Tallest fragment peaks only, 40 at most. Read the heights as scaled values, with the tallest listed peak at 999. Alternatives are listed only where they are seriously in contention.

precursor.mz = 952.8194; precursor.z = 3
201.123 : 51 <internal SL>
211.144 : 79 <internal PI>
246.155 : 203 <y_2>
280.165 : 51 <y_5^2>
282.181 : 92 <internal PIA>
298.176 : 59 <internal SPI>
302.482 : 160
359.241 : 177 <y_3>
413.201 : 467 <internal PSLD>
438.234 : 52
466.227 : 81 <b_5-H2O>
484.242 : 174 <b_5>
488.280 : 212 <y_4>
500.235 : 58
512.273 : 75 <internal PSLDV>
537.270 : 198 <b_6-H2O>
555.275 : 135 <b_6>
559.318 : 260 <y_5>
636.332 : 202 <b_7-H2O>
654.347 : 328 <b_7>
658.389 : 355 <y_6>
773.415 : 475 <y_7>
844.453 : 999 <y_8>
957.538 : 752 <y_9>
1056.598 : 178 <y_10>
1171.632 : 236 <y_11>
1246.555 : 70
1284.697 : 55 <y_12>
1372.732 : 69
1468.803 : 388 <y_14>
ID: EGSPIAVGTDSLSSSPSLDVLADVAELAR - 0.99
Modifications: none
Chemical formula: C121H202N32O47
Error: -1.3 ppm
Measured neutral mass: 2855.436 Da
Residues the ladder does not order: E1-I5, G8-S15, P16-S17, A28-R29

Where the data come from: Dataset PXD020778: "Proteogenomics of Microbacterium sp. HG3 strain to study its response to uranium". The specimen is from Microbacterium sp. Conditions of this sample: strain: HG3. The digesting enzyme was trypsin. The data come from Q Exactive HF.